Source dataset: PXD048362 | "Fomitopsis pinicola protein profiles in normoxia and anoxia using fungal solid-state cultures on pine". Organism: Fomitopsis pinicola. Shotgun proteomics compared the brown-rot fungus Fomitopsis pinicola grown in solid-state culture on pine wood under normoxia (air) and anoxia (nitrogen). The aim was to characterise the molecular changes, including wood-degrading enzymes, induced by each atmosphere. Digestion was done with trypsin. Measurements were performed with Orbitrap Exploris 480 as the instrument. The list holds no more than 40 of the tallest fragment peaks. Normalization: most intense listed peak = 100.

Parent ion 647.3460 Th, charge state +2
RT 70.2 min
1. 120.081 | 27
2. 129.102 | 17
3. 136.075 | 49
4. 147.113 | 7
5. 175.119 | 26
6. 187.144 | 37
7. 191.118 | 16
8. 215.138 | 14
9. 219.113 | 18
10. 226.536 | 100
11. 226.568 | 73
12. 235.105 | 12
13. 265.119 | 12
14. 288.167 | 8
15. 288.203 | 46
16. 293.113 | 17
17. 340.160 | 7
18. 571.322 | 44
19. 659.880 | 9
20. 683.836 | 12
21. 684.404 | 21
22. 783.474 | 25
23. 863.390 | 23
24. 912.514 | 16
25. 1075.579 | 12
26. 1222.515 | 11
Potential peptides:
- FAYEVIPADIR (0.99)
Modified residues: none; Theoretical neutral mass: 1292.6765 Da; Explained intensity: 50%; Bond coverage: 7 of 10; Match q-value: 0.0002; Precursor neutral mass: 1292.677 Da; Order taken from the database: F1-A2, P7-D9
Peak assignments:
1. 120.081 | 27 "immonium F"
2. 129.102 | 17 "?"
3. 136.075 | 49 "immonium Y"
4. 147.113 | 7 "?"
5. 175.119 | 26 "y1"
6. 187.144 | 37 "?"
7. 191.118 | 16 "a2"
8. 215.138 | 14 "?"
9. 219.113 | 18 "b2"
10. 226.536 | 100 "?"
11. 226.568 | 73 "?"
12. 235.105 | 12 "?"
13. 265.119 | 12 "int YE-CO"
14. 288.167 | 8 "?"
15. 288.203 | 46 "y2"
16. 293.113 | 17 "int YE"
17. 340.160 | 7 "?"
18. 571.322 | 44 "y5"
19. 659.880 | 9 "?"
20. 683.836 | 12 "?"
21. 684.404 | 21 "y6"
22. 783.474 | 25 "y7"
23. 863.390 | 23 "?"
24. 912.514 | 16 "y8"
25. 1075.579 | 12 "y9"
26. 1222.515 | 11 "?"